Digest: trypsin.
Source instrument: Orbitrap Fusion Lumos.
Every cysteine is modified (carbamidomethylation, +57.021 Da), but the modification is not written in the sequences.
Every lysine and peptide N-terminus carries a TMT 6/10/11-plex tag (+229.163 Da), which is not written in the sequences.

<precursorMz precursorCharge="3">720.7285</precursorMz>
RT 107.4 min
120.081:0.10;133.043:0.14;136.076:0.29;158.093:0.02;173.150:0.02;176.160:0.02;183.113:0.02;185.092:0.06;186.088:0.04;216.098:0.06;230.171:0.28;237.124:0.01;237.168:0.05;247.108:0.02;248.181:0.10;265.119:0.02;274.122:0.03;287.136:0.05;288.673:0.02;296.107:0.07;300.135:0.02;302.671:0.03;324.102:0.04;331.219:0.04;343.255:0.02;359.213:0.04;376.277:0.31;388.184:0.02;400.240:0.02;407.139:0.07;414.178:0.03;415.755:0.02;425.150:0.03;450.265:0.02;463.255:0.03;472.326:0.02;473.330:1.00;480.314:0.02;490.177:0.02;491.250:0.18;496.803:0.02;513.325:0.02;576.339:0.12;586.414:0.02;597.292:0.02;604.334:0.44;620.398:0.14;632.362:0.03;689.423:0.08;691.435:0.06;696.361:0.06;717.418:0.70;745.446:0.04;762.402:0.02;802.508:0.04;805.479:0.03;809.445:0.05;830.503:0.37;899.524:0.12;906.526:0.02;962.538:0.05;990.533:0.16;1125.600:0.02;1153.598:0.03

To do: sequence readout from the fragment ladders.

Converting the precursor at m/z 720.7285 (3+) to neutral mass gives 2159.164 Da.

The y series is read from the C-terminus and starts from water plus a proton (19.018):
y1 376.277: +357.259 = K(+229.16)
y2 473.330: +97.053 = P
y3 620.398: +147.068 = F
y4 691.435: +71.037 = A
y5 805.479: +114.044 = N
y6 906.526: +101.047 = T
Subtracting the last y ion from MH+: 1253.64 = an unread stretch

Start at 1.007 (a proton) and follow the b series from the N-terminus:
b1 331.219: +330.212 = T with the terminal +229.16
b2 491.250: +160.031 = C(+57.02)
b3 604.334: +113.084 = L/I
b4 717.418: +113.084 = L/I
b5 830.503: +113.085 = L/I
b6 990.533: +160.030 = C(+57.02)
b7 1153.598: +163.065 = Y

b 1153.598 plus y 906.526 differs from the neutral mass plus two protons by 101.05 = T

TCLLICYTTNAFPK, calculated mass 2159.152 Da, is the peptide that was matched. The masses do not tell L from I, so that choice is not read from the ladders.

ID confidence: 99%
Annotated peaks:
ion	m/z
y1	376.277
y2	473.330
y2^2	237.168
y3	620.398
y4	691.435
y5	805.479
y6	906.526
b1	331.219
b2	491.250
b3	604.334
b4	717.418
b5	830.503
b6	990.533
b7	1153.598
a2	463.255
a3	576.339
a4	689.423
a5	802.508
a6	962.538
a7	1125.600
internal NA-CO	158.093
internal NA	186.088
internal TN	216.098
internal YT-CO	237.124
internal YT-H2O	247.108
internal YT	265.119
internal CL	274.122
internal TNA	287.136
internal CY-CO	296.107
internal CY	324.102
internal TTNA	388.184
internal CYT-H2O	407.139
internal CYT	425.150
imm. F	120.081
imm. C(cam)	133.043
imm. Y	136.076
tag ion	230.171